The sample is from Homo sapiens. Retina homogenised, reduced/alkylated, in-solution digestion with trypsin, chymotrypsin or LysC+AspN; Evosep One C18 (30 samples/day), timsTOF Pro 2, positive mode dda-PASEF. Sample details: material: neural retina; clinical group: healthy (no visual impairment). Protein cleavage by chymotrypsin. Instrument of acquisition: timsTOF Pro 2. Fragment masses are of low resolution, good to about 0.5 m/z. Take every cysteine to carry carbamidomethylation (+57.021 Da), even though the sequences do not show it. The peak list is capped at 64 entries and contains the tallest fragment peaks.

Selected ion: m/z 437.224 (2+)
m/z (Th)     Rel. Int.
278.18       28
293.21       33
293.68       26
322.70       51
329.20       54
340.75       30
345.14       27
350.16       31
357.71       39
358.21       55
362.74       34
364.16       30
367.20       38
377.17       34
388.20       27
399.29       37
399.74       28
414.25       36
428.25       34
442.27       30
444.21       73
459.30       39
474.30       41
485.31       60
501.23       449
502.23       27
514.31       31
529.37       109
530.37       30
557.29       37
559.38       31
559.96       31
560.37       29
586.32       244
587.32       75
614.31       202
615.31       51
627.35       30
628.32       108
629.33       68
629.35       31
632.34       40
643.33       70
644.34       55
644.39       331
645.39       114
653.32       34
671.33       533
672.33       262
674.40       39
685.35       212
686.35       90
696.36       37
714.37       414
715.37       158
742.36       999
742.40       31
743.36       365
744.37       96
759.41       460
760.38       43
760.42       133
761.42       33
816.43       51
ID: GGDDRIGAL 0.99
Mods: none | Elemental formula: C35H60N12O14 | Cleavages seen: 8 of 8 | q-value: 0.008 | Protein match: Hydroxyacylglutathione hydrolase, mitochondrial (HAGH, Q16775) | Position in protein: 125-133 | Precursor neutral mass: 872.433 Da | Order not fixed by the main ion series: none
Fragment matches:
* 529.37 = y5
* 644.39 = y6
* 759.41 = y7
* 816.43 = y8
* 345.14 = b4
* 501.23 = b5
* 614.31 = b6
* 671.33 = b7
* 742.36 = b8
* 627.35 = y6-NH3
* 653.32 = b7-H2O
* 586.32 = a6
* 502.23 = b5+i
* 530.37 = y5+i
* 615.31 = b6+i
* 645.39 = y6+i
* 672.33 = b7+i
* 760.38 = y7+i